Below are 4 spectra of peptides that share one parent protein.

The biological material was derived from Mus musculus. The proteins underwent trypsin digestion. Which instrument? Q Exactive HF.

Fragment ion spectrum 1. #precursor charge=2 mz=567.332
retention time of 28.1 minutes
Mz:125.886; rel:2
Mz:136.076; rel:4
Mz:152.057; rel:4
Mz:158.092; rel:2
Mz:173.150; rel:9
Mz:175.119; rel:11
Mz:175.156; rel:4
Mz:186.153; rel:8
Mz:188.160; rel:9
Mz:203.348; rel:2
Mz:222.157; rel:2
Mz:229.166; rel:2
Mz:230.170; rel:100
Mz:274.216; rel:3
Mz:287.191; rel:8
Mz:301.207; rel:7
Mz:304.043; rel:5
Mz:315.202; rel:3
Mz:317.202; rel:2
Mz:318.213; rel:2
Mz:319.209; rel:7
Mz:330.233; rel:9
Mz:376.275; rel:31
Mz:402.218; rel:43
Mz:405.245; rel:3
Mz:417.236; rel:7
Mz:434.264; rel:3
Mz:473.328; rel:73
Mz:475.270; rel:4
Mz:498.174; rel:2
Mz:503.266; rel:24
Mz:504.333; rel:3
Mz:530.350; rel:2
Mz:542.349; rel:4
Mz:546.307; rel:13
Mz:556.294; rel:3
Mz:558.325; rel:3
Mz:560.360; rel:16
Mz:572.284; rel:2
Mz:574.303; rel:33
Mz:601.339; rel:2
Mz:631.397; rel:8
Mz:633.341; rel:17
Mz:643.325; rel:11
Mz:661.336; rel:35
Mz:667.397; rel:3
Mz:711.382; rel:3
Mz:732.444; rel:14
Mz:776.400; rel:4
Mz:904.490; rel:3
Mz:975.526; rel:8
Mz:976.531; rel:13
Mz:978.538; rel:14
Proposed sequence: (tmt)-GDTASPK(tmt)
Probability correct: 99%
Peak identities:
Mz:125.886; rel:2; ion:unassigned
Mz:136.076; rel:4; ion:unassigned
Mz:152.057; rel:4; ion:unassigned
Mz:158.092; rel:2; ion:unassigned
Mz:173.150; rel:9; ion:unassigned
Mz:175.119; rel:11; ion:unassigned
Mz:175.156; rel:4; ion:unassigned
Mz:186.153; rel:8; ion:unassigned
Mz:188.160; rel:9; ion:unassigned
Mz:203.348; rel:2; ion:unassigned
Mz:222.157; rel:2; ion:unassigned
Mz:229.166; rel:2; ion:unassigned
Mz:230.170; rel:100; ion:whole tag
Mz:274.216; rel:3; ion:unassigned
Mz:287.191; rel:8; ion:b1
Mz:301.207; rel:7; ion:unassigned
Mz:304.043; rel:5; ion:unassigned
Mz:315.202; rel:3; ion:unassigned
Mz:317.202; rel:2; ion:unassigned
Mz:318.213; rel:2; ion:unassigned
Mz:319.209; rel:7; ion:unassigned
Mz:330.233; rel:9; ion:unassigned
Mz:376.275; rel:31; ion:y1
Mz:402.218; rel:43; ion:b2
Mz:405.245; rel:3; ion:unassigned
Mz:417.236; rel:7; ion:unassigned
Mz:434.264; rel:3; ion:unassigned
Mz:473.328; rel:73; ion:y2
Mz:475.270; rel:4; ion:a3
Mz:498.174; rel:2; ion:unassigned
Mz:503.266; rel:24; ion:b3
Mz:504.333; rel:3; ion:unassigned
Mz:530.350; rel:2; ion:unassigned
Mz:542.349; rel:4; ion:y3-18
Mz:546.307; rel:13; ion:a4
Mz:556.294; rel:3; ion:b4-18
Mz:558.325; rel:3; ion:precursor-18^2+
Mz:560.360; rel:16; ion:y3
Mz:572.284; rel:2; ion:unassigned
Mz:574.303; rel:33; ion:b4
Mz:601.339; rel:2; ion:unassigned
Mz:631.397; rel:8; ion:y4
Mz:633.341; rel:17; ion:a5
Mz:643.325; rel:11; ion:b5-18
Mz:661.336; rel:35; ion:b5
Mz:667.397; rel:3; ion:unassigned
Mz:711.382; rel:3; ion:unassigned
Mz:732.444; rel:14; ion:y5
Mz:776.400; rel:4; ion:unassigned
Mz:904.490; rel:3; ion:unassigned
Mz:975.526; rel:8; ion:unassigned
Mz:976.531; rel:13; ion:unassigned
Mz:978.538; rel:14; ion:unassigned

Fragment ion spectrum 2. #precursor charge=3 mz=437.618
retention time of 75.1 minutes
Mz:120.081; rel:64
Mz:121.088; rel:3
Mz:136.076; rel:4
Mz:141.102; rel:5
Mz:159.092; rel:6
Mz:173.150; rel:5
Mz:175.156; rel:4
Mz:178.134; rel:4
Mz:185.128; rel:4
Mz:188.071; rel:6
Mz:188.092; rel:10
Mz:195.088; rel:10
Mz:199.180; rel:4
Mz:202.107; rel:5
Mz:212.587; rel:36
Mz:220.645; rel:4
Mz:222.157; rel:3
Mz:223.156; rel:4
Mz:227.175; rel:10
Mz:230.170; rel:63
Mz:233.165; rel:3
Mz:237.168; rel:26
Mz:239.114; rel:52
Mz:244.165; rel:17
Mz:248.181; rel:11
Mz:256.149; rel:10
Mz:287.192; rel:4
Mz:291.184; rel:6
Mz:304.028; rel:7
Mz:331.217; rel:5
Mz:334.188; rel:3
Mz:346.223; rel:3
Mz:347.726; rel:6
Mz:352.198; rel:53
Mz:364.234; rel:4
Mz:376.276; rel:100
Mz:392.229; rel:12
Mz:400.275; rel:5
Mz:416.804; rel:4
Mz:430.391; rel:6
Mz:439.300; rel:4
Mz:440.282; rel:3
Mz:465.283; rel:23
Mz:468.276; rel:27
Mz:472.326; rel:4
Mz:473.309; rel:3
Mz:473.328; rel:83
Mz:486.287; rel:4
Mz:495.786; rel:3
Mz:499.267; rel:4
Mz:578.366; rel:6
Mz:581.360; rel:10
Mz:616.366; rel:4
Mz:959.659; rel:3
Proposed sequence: THILLFLPK(tmt)
Probability correct: 99%
Peak identities:
Mz:120.081; rel:64; ion:Imm-F
Mz:121.088; rel:3; ion:unassigned
Mz:136.076; rel:4; ion:unassigned
Mz:141.102; rel:5; ion:unassigned
Mz:159.092; rel:6; ion:unassigned
Mz:173.150; rel:5; ion:unassigned
Mz:175.156; rel:4; ion:unassigned
Mz:178.134; rel:4; ion:unassigned
Mz:185.128; rel:4; ion:unassigned
Mz:188.071; rel:6; ion:unassigned
Mz:188.092; rel:10; ion:unassigned
Mz:195.088; rel:10; ion:unassigned
Mz:199.180; rel:4; ion:int(IL-28)
Mz:202.107; rel:5; ion:unassigned
Mz:212.587; rel:36; ion:unassigned
Mz:220.645; rel:4; ion:unassigned
Mz:222.157; rel:3; ion:unassigned
Mz:223.156; rel:4; ion:unassigned
Mz:227.175; rel:10; ion:int(IL)
Mz:230.170; rel:63; ion:whole tag
Mz:233.165; rel:3; ion:unassigned
Mz:237.168; rel:26; ion:y2^2+
Mz:239.114; rel:52; ion:b2
Mz:244.165; rel:17; ion:unassigned
Mz:248.181; rel:11; ion:unassigned
Mz:256.149; rel:10; ion:unassigned
Mz:287.192; rel:4; ion:unassigned
Mz:291.184; rel:6; ion:unassigned
Mz:304.028; rel:7; ion:unassigned
Mz:331.217; rel:5; ion:unassigned
Mz:334.188; rel:3; ion:b3-18
Mz:346.223; rel:3; ion:unassigned
Mz:347.726; rel:6; ion:unassigned
Mz:352.198; rel:53; ion:b3
Mz:364.234; rel:4; ion:int(HIL)
Mz:376.276; rel:100; ion:y1
Mz:392.229; rel:12; ion:unassigned
Mz:400.275; rel:5; ion:unassigned
Mz:416.804; rel:4; ion:unassigned
Mz:430.391; rel:6; ion:unassigned
Mz:439.300; rel:4; ion:unassigned
Mz:440.282; rel:3; ion:unassigned
Mz:465.283; rel:23; ion:b4
Mz:468.276; rel:27; ion:unassigned
Mz:472.326; rel:4; ion:unassigned
Mz:473.309; rel:3; ion:unassigned
Mz:473.328; rel:83; ion:y2
Mz:486.287; rel:4; ion:unassigned
Mz:495.786; rel:3; ion:unassigned
Mz:499.267; rel:4; ion:unassigned
Mz:578.366; rel:6; ion:b5
Mz:581.360; rel:10; ion:unassigned
Mz:616.366; rel:4; ion:unassigned
Mz:959.659; rel:3; ion:unassigned

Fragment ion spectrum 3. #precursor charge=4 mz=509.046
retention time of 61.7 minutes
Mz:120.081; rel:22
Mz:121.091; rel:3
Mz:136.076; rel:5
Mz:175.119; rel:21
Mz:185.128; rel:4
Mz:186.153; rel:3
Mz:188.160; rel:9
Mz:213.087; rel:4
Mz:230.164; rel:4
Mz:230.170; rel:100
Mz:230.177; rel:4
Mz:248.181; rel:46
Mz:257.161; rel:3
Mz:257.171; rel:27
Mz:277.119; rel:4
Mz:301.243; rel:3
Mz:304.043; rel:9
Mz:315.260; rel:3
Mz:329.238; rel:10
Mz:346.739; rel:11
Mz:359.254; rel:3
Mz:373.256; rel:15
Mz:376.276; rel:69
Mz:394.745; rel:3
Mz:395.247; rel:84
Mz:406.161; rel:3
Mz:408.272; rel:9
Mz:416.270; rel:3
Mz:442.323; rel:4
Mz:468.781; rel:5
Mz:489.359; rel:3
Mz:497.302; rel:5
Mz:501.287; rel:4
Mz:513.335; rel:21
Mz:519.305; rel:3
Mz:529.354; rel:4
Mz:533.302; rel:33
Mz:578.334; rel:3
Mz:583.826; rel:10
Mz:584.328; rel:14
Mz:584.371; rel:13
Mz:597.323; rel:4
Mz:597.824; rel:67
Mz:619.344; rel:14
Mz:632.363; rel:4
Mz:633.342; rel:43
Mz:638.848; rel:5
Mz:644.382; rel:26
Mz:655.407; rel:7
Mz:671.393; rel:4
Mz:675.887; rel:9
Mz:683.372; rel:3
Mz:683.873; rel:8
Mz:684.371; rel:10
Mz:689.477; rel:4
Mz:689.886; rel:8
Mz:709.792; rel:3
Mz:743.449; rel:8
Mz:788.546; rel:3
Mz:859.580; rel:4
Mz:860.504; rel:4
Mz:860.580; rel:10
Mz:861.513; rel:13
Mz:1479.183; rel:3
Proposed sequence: (tmt)-K(tmt)SN(deam)FEEALAAHK(tmt)
Probability correct: 98%
Peak identities:
Mz:120.081; rel:22; ion:Imm-F
Mz:121.091; rel:3; ion:unassigned
Mz:136.076; rel:5; ion:unassigned
Mz:175.119; rel:21; ion:unassigned
Mz:185.128; rel:4; ion:int(AL)
Mz:186.153; rel:3; ion:unassigned
Mz:188.160; rel:9; ion:unassigned
Mz:213.087; rel:4; ion:unassigned
Mz:230.164; rel:4; ion:unassigned
Mz:230.170; rel:100; ion:whole tag
Mz:230.177; rel:4; ion:unassigned
Mz:248.181; rel:46; ion:unassigned
Mz:257.161; rel:3; ion:unassigned
Mz:257.171; rel:27; ion:y2^2+
Mz:277.119; rel:4; ion:int(FE)
Mz:301.243; rel:3; ion:unassigned
Mz:304.043; rel:9; ion:unassigned
Mz:315.260; rel:3; ion:unassigned
Mz:329.238; rel:10; ion:unassigned
Mz:346.739; rel:11; ion:unassigned
Mz:359.254; rel:3; ion:unassigned
Mz:373.256; rel:15; ion:unassigned
Mz:376.276; rel:69; ion:y1
Mz:394.745; rel:3; ion:unassigned
Mz:395.247; rel:84; ion:b3^2+
Mz:406.161; rel:3; ion:int(FEE)
Mz:408.272; rel:9; ion:unassigned
Mz:416.270; rel:3; ion:unassigned
Mz:442.323; rel:4; ion:unassigned
Mz:468.781; rel:5; ion:b4^2+
Mz:489.359; rel:3; ion:unassigned
Mz:497.302; rel:5; ion:unassigned
Mz:501.287; rel:4; ion:unassigned
Mz:513.335; rel:21; ion:y2
Mz:519.305; rel:3; ion:unassigned
Mz:529.354; rel:4; ion:unassigned
Mz:533.302; rel:33; ion:b5^2+
Mz:578.334; rel:3; ion:unassigned
Mz:583.826; rel:10; ion:unassigned
Mz:584.328; rel:14; ion:unassigned
Mz:584.371; rel:13; ion:y3
Mz:597.323; rel:4; ion:unassigned
Mz:597.824; rel:67; ion:b6^2+
Mz:619.344; rel:14; ion:unassigned
Mz:632.363; rel:4; ion:unassigned
Mz:633.342; rel:43; ion:b7^2+
Mz:638.848; rel:5; ion:unassigned
Mz:644.382; rel:26; ion:unassigned
Mz:655.407; rel:7; ion:y4
Mz:671.393; rel:4; ion:unassigned
Mz:675.887; rel:9; ion:unassigned
Mz:683.372; rel:3; ion:unassigned
Mz:683.873; rel:8; ion:unassigned
Mz:684.371; rel:10; ion:unassigned
Mz:689.477; rel:4; ion:unassigned
Mz:689.886; rel:8; ion:b8^2+
Mz:709.792; rel:3; ion:unassigned
Mz:743.449; rel:8; ion:unassigned
Mz:788.546; rel:3; ion:unassigned
Mz:859.580; rel:4; ion:unassigned
Mz:860.504; rel:4; ion:unassigned
Mz:860.580; rel:10; ion:unassigned
Mz:861.513; rel:13; ion:unassigned
Mz:1479.183; rel:3; ion:unassigned

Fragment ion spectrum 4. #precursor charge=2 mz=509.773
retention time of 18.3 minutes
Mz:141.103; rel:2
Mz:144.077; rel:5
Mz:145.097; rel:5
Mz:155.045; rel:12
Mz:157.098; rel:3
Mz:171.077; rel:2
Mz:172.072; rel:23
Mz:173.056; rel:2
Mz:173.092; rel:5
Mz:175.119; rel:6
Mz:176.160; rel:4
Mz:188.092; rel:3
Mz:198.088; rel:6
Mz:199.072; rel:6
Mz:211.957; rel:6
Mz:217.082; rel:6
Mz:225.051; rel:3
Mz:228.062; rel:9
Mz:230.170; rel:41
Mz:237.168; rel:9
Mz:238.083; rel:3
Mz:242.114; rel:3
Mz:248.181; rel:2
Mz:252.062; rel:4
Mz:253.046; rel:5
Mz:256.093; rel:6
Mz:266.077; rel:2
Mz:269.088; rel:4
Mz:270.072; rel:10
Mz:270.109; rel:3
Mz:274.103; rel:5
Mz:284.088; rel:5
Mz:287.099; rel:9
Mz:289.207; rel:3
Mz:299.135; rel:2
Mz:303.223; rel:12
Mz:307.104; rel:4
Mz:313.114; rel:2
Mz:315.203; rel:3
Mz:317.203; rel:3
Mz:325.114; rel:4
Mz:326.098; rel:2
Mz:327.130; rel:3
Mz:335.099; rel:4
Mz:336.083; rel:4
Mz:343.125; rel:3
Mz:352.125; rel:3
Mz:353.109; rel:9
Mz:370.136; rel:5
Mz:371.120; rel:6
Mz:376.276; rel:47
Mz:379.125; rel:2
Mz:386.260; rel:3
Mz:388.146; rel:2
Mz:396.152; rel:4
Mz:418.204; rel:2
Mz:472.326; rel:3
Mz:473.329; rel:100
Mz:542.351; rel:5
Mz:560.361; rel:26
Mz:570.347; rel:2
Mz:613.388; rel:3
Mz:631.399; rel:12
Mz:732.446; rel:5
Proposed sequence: NGDTASPK(tmt)
Probability correct: 99%
Peak identities:
Mz:141.103; rel:2; ion:unassigned
Mz:144.077; rel:5; ion:a2
Mz:145.097; rel:5; ion:int(TA-28)
Mz:155.045; rel:12; ion:b2-17
Mz:157.098; rel:3; ion:unassigned
Mz:171.077; rel:2; ion:unassigned
Mz:172.072; rel:23; ion:b2
Mz:173.056; rel:2; ion:int(GD)
Mz:173.092; rel:5; ion:int(TA)
Mz:175.119; rel:6; ion:unassigned
Mz:176.160; rel:4; ion:unassigned
Mz:188.092; rel:3; ion:unassigned
Mz:198.088; rel:6; ion:unassigned
Mz:199.072; rel:6; ion:int(DT-18)
Mz:211.957; rel:6; ion:unassigned
Mz:217.082; rel:6; ion:int(DT)
Mz:225.051; rel:3; ion:unassigned
Mz:228.062; rel:9; ion:unassigned
Mz:230.170; rel:41; ion:whole tag
Mz:237.168; rel:9; ion:unassigned
Mz:238.083; rel:3; ion:unassigned
Mz:242.114; rel:3; ion:unassigned
Mz:248.181; rel:2; ion:unassigned
Mz:252.062; rel:4; ion:unassigned
Mz:253.046; rel:5; ion:unassigned
Mz:256.093; rel:6; ion:int(GDT-18)
Mz:266.077; rel:2; ion:unassigned
Mz:269.088; rel:4; ion:b3-18
Mz:270.072; rel:10; ion:b3-17
Mz:270.109; rel:3; ion:unassigned
Mz:274.103; rel:5; ion:int(GDT)
Mz:284.088; rel:5; ion:unassigned
Mz:287.099; rel:9; ion:b3
Mz:289.207; rel:3; ion:unassigned
Mz:299.135; rel:2; ion:unassigned
Mz:303.223; rel:12; ion:unassigned
Mz:307.104; rel:4; ion:unassigned
Mz:313.114; rel:2; ion:unassigned
Mz:315.203; rel:3; ion:unassigned
Mz:317.203; rel:3; ion:unassigned
Mz:325.114; rel:4; ion:unassigned
Mz:326.098; rel:2; ion:unassigned
Mz:327.130; rel:3; ion:unassigned
Mz:335.099; rel:4; ion:unassigned
Mz:336.083; rel:4; ion:unassigned
Mz:343.125; rel:3; ion:unassigned
Mz:352.125; rel:3; ion:unassigned
Mz:353.109; rel:9; ion:unassigned
Mz:370.136; rel:5; ion:b4-18
Mz:371.120; rel:6; ion:b4-17
Mz:376.276; rel:47; ion:y1
Mz:379.125; rel:2; ion:unassigned
Mz:386.260; rel:3; ion:unassigned
Mz:388.146; rel:2; ion:b4
Mz:396.152; rel:4; ion:unassigned
Mz:418.204; rel:2; ion:unassigned
Mz:472.326; rel:3; ion:unassigned
Mz:473.329; rel:100; ion:y2
Mz:542.351; rel:5; ion:y3-18
Mz:560.361; rel:26; ion:y3
Mz:570.347; rel:2; ion:unassigned
Mz:613.388; rel:3; ion:y4-18
Mz:631.399; rel:12; ion:y4
Mz:732.446; rel:5; ion:y5

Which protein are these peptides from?
Protein disulfide-isomerase (P4hb, P09103).

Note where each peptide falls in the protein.
KSNFEEALAAHK (33-44), NGDTASPK (109-116), GDTASPK (110-116), THILLFLPK (257-265).

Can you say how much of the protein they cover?
6% of the protein: 29 of 509 residues.